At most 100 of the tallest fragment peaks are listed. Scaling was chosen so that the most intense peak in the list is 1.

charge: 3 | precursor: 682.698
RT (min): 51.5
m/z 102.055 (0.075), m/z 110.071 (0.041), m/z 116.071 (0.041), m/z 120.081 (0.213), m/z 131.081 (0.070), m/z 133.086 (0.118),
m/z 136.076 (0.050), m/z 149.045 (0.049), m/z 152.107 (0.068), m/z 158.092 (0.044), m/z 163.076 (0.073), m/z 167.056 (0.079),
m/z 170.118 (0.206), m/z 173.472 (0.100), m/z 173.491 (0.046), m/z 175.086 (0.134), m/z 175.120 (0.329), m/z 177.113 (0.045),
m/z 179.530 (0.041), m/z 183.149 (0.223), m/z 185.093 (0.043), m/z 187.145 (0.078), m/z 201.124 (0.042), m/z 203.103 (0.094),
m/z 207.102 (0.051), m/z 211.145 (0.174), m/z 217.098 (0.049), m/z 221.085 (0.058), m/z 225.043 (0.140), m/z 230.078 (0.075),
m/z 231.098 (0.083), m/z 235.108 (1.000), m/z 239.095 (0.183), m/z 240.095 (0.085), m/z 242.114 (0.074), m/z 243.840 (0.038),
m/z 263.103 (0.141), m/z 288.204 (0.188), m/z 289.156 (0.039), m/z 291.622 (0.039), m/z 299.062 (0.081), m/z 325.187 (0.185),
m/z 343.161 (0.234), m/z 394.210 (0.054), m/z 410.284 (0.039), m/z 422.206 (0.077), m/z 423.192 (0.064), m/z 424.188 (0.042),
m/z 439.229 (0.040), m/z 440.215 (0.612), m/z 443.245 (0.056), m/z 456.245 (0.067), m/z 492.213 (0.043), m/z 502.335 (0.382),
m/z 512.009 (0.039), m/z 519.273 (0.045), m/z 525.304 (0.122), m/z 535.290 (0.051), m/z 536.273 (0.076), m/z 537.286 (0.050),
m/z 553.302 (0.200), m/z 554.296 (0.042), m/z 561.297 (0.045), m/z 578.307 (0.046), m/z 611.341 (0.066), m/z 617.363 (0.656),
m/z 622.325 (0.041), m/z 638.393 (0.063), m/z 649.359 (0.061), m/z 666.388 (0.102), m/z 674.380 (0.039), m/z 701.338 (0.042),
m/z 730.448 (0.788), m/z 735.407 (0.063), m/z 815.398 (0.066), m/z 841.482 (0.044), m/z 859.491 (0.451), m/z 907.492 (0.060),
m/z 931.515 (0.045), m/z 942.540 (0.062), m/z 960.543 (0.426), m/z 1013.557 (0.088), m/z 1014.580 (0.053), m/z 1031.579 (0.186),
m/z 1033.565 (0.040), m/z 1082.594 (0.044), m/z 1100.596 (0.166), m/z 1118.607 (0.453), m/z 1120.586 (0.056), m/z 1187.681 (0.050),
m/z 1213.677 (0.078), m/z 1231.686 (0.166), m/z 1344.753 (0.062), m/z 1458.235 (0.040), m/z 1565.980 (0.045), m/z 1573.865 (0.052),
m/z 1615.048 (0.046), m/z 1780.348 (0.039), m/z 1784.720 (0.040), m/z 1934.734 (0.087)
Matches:
1. DFPLNDLLSATELDK[+86.0368]IR	90%
Calculated monoisotopic mass: 2045.0681 Da; Backbone bonds with an ion: 12 of 16; Source protein: Cytoplasmic dynein 1 heavy chain 1 (Dync1h1, Q9JHU4); Position in protein: 336-352; Protein's organism: Mus musculus; Precursor neutral mass: 2045.072 Da
Annotation: 102.055 [imm. E] | 120.081 [imm. F] | 158.092 [y1-NH3] | 175.120 [y1] | 183.149 [internal PL-CO] | 201.124 [internal LS] | 203.103 [internal TE-CO] | 211.145 [internal PL] | 230.078 [internal ND] | 231.098 [internal TE] | 235.108 [a2] | 263.103 [b2] | 288.204 [y2] | 325.187 [internal PLN] | 343.161 [internal LND] | 440.215 [internal PLND] | 456.245 [internal LNDL] | 502.335 [y3] | 553.302 [internal PLNDL] | 617.363 [y4] | 666.388 [internal PLNDLL] | 730.448 [y5] | 815.398 [b7] | 841.482 [y6-H2O] | 859.491 [y6] | 942.540 [y7-H2O] | 960.543 [y7] | 1013.557 [y8-H2O] | 1031.579 [y8] | 1100.596 [y9-H2O] | 1118.607 [y9] | 1213.677 [y10-H2O] | 1231.686 [y10] | 1573.865 [y13]

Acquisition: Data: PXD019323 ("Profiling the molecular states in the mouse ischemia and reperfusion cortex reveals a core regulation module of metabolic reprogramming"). The sample was taken from Mus musculus. Protease: trypsin. MS instrument: Q Exactive Plus | fragmentation: HCD.